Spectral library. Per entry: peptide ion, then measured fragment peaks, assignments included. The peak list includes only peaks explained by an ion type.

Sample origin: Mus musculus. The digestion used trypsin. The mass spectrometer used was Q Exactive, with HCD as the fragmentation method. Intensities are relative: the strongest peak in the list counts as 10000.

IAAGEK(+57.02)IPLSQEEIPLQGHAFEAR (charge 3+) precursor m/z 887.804
mz 183.148 intensity 896 [internal IP-28]
mz 185.128 intensity 807 [b2]
mz 211.143 intensity 795 [internal IP]
mz 216.097 intensity 470 [internal SQ]
mz 246.155 intensity 1224 [y2]
mz 258.108 intensity 424 [internal QE]
mz 259.092 intensity 384 [internal EE]
mz 327.128 intensity 294 [internal SQE-18]
mz 329.145 intensity 276 [internal AAGE]
mz 339.202 intensity 334 [internal PLQ]
mz 345.140 intensity 271 [internal SQE]
mz 387.150 intensity 308 [internal QEE]
mz 442.228 intensity 475 [b5]
mz 458.224 intensity 322 [y8^2]
mz 474.183 intensity 461 [internal SQEE]
mz 485.271 intensity 298 [internal GEK(+57.02)I]
mz 522.266 intensity 489 [y4]
mz 555.276 intensity 599 [internal PLSQE]
mz 563.292 intensity 2952 [y10^2]
mz 583.332 intensity 312 [b11^2]
mz 593.302 intensity 1115 [y5]
mz 627.345 intensity 984 [b6]
mz 647.855 intensity 610 [b12^2]
mz 684.318 intensity 1166 [internal PLSQEE]
mz 712.436 intensity 257 [a7]
mz 723.405 intensity 258 [b7-17]
mz 730.358 intensity 514 [y6]
mz 740.428 intensity 3140 [b7]
mz 787.383 intensity 2023 [y7]
mz 856.420 intensity 257 [y15^2]
mz 898.416 intensity 359 [y8-17]
mz 915.441 intensity 1256 [y8]
mz 950.566 intensity 696 [b9]
mz 961.489 intensity 583 [y17^2]
mz 961.991 intensity 776 [y17^2 M+1]
mz 1028.526 intensity 744 [y9]
mz 1108.555 intensity 447 [y10-17]
mz 1125.578 intensity 10000 [y10]
mz 1238.661 intensity 645 [y11]
mz 1367.704 intensity 508 [y12]
mz 1423.739 intensity 684 [b13]
mz 1496.749 intensity 279 [y13]
mz 1536.817 intensity 385 [b14]
Confidence in the match: high, 90%

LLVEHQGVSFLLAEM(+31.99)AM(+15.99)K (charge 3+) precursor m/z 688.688
mz 147.112 intensity 2939 [y1]
mz 199.179 intensity 3972 [a2]
mz 227.175 intensity 2423 [b2]
mz 294.147 intensity 1261 [y2]
mz 364.116 intensity 1870 [internal AEM(+31.99)]
mz 365.185 intensity 1256 [y3]
mz 422.214 intensity 1421 [internal HQGV]
mz 464.217 intensity 2451 [y4-64]
mz 473.258 intensity 1689 [b9-18^2]
mz 528.215 intensity 2849 [y4]
mz 593.258 intensity 3289 [y5-64]
mz 657.257 intensity 3425 [y5]
mz 664.293 intensity 6035 [y6-64]
mz 720.404 intensity 1886 [b6]
mz 728.293 intensity 10000 [y6]
mz 841.377 intensity 5776 [y7]
mz 876.487 intensity 2766 [b8]
mz 890.465 intensity 1359 [y8-64]
mz 945.511 intensity 3223 [b9-18]
mz 954.461 intensity 3301 [y8]
mz 963.525 intensity 2788 [b9]
mz 1092.582 intensity 4478 [b10-18]
mz 1093.571 intensity 1549 [b10-17]
mz 1110.593 intensity 4041 [b10]
mz 1223.678 intensity 2910 [b11]
Confidence in the match: high, 90%